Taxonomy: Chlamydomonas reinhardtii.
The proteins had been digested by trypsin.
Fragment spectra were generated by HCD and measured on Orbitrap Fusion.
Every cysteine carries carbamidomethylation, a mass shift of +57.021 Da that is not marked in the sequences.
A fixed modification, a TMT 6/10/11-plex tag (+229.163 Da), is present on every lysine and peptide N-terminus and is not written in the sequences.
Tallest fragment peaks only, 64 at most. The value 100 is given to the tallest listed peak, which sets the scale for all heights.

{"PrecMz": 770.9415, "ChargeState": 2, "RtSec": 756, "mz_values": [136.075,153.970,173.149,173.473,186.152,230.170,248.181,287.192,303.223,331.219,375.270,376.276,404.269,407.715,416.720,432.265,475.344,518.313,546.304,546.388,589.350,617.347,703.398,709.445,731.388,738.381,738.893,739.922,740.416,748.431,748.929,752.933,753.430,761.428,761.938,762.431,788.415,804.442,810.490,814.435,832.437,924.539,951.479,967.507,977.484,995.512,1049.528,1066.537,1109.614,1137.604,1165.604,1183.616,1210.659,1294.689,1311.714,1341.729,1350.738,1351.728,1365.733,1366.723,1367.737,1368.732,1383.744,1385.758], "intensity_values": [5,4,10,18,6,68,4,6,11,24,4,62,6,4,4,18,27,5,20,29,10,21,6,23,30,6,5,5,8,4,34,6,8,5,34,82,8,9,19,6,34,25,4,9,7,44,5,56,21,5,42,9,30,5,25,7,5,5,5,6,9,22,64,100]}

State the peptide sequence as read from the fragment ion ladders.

With m/z 770.9415 and charge 2+, the precursor has a neutral mass of 1539.868 Da.

y fragments, read from the C-terminus, starting with one water and one proton (19.018):
y1 376.276: +357.258 = K(+229.16)
y2 475.344: +99.068 = V
y3 546.388: +71.044 = A
y4 709.445: +163.057 = Y
y5 810.490: +101.045 = T
y6 924.539: +114.049 = N
y8 1109.614: +185.075 = a gap consistent with A + N, or G + Q
y9 1210.659: +101.045 = T
Gap from the last y ion to MH+: 330.22 = T with the terminal +229.16

b ladder, read from the N-terminal end, beginning with a proton (1.007):
b1 331.219: +330.212 = T with the terminal +229.16
b2 432.265: +101.046 = T
b3 546.304: +114.039 = N
b4 617.347: +71.043 = A
b5 731.388: +114.041 = N
b6 832.437: +101.049 = T
b8 1066.537: +234.100 = a gap consistent with A + Y, or F + S, or H + P
b9 1165.604: +99.067 = V
Interval from the last b ion to the full peptide (MH+ less H2O): 357.26 = K(+229.16)

The assignment is TTNANTYAVK, and calculation gives its mass as 1539.866 Da.

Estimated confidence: firm
Peaks accounted for: imm. Y (136.075), whole tag (230.170), a1 (303.223), b1 (331.219), y1 (376.276), a2 (404.269), b2 (432.265), y2 (475.344), a3 (518.313), b3 (546.304), y3 (546.388), a4 (589.350), b4 (617.347), a5 (703.398), y4 (709.445), b5 (731.388), precursor-H2O²⁺ (761.938), precursor-NH3²⁺ (762.431), a6 (804.442), y5 (810.490), b6-H2O (814.435), b6 (832.437), y6 (924.539), b7-H2O (977.484), b8 (1066.537), y8 (1109.614), a9 (1137.604), b9 (1165.604), y9 (1210.659)